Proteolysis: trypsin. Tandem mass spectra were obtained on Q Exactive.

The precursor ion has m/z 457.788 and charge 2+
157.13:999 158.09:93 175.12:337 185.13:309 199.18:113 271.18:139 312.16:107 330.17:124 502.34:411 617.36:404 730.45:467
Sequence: ALLDTLLR
Certainty: almost certain, 99%
Elemental formula: C41H75N11O12
Theoretical neutral mass: 913.5597 Da
Matched intensity: 97%
Bond coverage: 4 of 7
Measured neutral mass: 913.561 Da
Identified fragments:
a(2)+: 157.13
y(1)-NH3+: 158.09
y(1)+: 175.12
b(2)+: 185.13
y(2)-NH3+: 271.18
internal LDT-H2O: 312.16
internal LDT: 330.17
y(4)+: 502.34
y(5)+: 617.36
y(6)+: 730.45